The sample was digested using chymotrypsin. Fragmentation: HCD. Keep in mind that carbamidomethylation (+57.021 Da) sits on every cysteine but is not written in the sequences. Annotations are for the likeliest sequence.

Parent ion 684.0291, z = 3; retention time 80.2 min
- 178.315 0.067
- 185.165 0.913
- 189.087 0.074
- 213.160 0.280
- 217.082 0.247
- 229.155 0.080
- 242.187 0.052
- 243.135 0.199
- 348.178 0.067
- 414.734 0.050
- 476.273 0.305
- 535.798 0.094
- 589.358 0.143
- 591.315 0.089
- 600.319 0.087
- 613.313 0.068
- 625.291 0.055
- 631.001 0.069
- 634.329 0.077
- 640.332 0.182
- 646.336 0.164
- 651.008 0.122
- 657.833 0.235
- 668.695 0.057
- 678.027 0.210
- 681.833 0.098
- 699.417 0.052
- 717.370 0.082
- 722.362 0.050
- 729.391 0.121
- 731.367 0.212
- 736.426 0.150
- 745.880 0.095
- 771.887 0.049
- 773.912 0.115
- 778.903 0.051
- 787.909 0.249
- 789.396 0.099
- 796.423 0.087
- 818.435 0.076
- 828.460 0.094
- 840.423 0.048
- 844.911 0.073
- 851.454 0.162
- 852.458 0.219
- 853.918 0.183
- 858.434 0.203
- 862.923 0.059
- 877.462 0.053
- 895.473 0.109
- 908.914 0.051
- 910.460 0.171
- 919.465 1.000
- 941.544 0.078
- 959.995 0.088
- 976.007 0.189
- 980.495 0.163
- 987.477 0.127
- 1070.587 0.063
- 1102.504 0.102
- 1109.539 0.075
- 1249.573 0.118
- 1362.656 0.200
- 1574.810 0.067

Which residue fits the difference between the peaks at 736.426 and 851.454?
Gap 115.028: aspartate (D), residue mass 115.027.

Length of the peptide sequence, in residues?
It contains 17 residues.

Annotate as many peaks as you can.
[(185.165, "a2"), (189.087, "int SE-CO"), (213.160, "b2"), (217.082, "int SE"), (242.187, "int IK"), (243.135, "y2-H2O"), (348.178, "y3"), (414.734, "b7++"), (476.273, "y4"), (535.798, "b9++"), (589.358, "y5"), (591.315, "b10-H2O++"), (600.319, "b10++"), (613.313, "y15+++"), (651.008, "y16+++"), (657.833, "b11++"), (678.027, "precursor-H2O+++"), (699.417, "b6"), (722.362, "b12-H2O++"), (731.367, "b12++"), (736.426, "y6"), (778.903, "b13-H2O++"), (787.909, "b13++"), (818.435, "y13++"), (828.460, "b7"), (851.454, "y7"), (895.473, "b15++"), (910.460, "y15-H2O++"), (919.465, "y15++"), (941.544, "b8"), (959.995, "b16++"), (976.007, "y16++"), (980.495, "y8"), (1070.587, "b9"), (1109.539, "y9"), (1574.810, "b13")]

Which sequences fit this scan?
VISDRKELEEDFIKSEL
Match confidence: confident, 99%